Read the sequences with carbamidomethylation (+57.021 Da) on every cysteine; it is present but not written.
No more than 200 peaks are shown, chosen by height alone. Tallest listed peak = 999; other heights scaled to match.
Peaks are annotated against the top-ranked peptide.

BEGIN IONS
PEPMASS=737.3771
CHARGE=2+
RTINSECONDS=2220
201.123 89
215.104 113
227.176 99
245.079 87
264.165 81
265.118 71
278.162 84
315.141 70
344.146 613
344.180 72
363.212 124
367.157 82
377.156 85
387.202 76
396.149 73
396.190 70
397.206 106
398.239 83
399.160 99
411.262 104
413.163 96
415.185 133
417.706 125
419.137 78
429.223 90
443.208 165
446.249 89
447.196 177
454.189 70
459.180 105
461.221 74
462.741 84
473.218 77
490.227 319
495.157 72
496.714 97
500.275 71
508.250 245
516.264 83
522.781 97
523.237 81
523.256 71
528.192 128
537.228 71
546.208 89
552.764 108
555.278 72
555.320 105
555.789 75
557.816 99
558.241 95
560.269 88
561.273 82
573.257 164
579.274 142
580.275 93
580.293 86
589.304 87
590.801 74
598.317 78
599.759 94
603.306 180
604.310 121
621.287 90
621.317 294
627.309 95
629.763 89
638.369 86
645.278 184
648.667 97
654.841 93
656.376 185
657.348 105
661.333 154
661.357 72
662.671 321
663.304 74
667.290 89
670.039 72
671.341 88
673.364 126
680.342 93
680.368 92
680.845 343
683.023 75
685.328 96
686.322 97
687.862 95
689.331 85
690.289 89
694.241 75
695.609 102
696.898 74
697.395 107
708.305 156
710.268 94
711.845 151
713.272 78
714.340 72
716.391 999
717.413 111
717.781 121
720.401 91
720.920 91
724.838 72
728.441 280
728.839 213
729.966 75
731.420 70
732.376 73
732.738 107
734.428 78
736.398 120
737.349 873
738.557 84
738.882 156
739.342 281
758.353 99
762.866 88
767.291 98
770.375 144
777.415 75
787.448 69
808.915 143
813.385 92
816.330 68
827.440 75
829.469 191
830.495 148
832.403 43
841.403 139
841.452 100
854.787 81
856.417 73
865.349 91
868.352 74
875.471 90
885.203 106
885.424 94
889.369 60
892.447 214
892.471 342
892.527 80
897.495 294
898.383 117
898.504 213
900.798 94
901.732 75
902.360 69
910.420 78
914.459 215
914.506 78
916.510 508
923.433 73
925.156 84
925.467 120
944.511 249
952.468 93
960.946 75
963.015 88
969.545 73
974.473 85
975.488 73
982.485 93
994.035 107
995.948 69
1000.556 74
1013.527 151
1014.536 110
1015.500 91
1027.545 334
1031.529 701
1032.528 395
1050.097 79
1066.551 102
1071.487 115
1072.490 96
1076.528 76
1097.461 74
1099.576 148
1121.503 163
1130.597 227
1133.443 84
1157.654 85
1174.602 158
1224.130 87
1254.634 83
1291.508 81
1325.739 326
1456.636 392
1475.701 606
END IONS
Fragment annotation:
| m/z | ion |
|---|---|
| 215.104 | b2 |
| 344.146 | b3 |
| 443.208 | b4 |
| 490.227 | y4 |
| 516.264 | y9++ |
| 558.241 | b5 |
| 603.306 | y5 |
| 604.310 | y5 M+1 |
| 621.317 | y11-H2O++ |
| 645.278 | b6 |
| 716.391 | y6 |
| 758.353 | b7 |
| 829.469 | y7 |
| 916.510 | y8 |
| 1013.527 | y9-H2O |
| 1014.536 | y9-H2O M+1 |
| 1031.529 | y9 |
| 1032.528 | y9 M+1 |
| 1130.597 | y10 |
ID: VDEVDSILIDEAR, 99%
Modifications: none; Theoretical neutral mass: 1472.7359 Da; Matched intensity: 21%; Bond coverage: 8 of 12; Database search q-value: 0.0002; Protein: Protein translocase subunit SecA (secA, Q8X996); Location: 208-220; Protein's organism: Escherichia coli; Cleavage: one end was not made by the enzyme; Order not shown by the fragments: V1-D2, D10-R13

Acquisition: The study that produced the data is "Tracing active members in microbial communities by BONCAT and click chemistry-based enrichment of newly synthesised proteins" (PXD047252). The study's record names Saccharomyces cerevisiae and Escherichia coli str. K-12 substr. W3110. Recorded for this sample: extract: newly synthesised protein eluate (amino acid-blocked streptavidin beads). The protein sample was treated with trypsin for digestion. Instrument: Bruker Daltonics timsTOF series.